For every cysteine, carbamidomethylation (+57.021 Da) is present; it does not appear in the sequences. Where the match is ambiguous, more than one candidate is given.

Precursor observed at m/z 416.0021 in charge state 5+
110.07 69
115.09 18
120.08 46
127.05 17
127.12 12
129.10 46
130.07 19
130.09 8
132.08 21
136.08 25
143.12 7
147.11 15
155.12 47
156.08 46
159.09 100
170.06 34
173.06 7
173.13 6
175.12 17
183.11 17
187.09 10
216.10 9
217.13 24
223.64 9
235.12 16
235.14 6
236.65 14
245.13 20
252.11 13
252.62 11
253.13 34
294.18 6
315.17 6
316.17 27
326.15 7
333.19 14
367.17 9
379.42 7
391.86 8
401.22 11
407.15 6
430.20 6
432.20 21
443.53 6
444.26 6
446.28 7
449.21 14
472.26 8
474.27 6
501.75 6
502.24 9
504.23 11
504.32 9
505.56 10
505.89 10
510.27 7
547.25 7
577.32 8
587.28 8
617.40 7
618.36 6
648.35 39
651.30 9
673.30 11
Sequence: TKPFAWGDGNHTLFHNPH (confidence 0.99)
Modifications: none
Monoisotopic mass: 2074.9762 Da
Error: -1.0 ppm
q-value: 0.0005
Species: Mus musculus
Observed mass: 2074.974 Da
Residues the ladder does not order: T1-F4, A5-W6, G9-N10, H11-L13
Ions assigned: 156.08 is y1; 253.13 is y2; 367.17 is y3; 504.23 is y4; 252.62 is y4++; 651.30 is y5; 326.15 is y5++; 501.75 is y8++; 587.28 is y10++; 391.86 is y10+++; 430.20 is y11+++; 673.30 is y12++; 449.21 is y12+++; 474.27 is b4; 235.12 is y2-H2O; 446.28 is a4; 316.17 is internal PFA; 444.26 is internal KPFA; 502.24 is internal PFAW; 110.07 is imm H; 120.08 is imm F; 159.09 is imm W

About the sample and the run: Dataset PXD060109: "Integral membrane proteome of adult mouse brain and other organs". Sample from Mus musculus. Recorded for this sample: genotype: wild type; material: heart; extract: integral membrane fraction (carbonate-extracted); time: adult. Protein cleavage by trypsin.